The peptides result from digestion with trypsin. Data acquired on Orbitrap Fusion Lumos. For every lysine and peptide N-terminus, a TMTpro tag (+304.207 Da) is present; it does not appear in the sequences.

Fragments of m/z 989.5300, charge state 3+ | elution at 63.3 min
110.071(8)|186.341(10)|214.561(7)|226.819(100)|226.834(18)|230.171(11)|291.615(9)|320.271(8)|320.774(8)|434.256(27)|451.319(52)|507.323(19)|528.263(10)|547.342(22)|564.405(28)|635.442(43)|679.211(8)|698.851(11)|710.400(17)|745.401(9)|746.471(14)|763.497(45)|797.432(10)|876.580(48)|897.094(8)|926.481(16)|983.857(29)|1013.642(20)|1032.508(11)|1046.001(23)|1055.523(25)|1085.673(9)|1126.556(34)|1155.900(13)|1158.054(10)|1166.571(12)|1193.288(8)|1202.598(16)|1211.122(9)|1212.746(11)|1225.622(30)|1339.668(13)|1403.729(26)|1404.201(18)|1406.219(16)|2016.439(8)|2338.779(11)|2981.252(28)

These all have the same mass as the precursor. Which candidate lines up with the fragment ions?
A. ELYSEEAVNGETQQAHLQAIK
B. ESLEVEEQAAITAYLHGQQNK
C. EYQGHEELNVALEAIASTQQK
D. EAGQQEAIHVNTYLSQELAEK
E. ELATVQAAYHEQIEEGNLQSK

Answer A: ELYSEEAVNGETQQAHLQAIK.

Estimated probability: 99%
Annotation: Imm-H = 110.07; b1 = 434.26; y1 = 451.32; y6++ = 507.32; b2 = 547.34; y2 = 564.41; y3 = 635.44; b3 = 710.40; y4-NH3 = 746.47; y4 = 763.50; b4 = 797.43; y5 = 876.58; b5 = 926.48; p-NH3+++ = 983.86; y6 = 1013.64; b16++ = 1046.00; b6 = 1055.52; b7 = 1126.56; b18-NH3++ = 1158.05; b18++ = 1166.57; y8 = 1212.75; b8 = 1225.62; b9 = 1339.67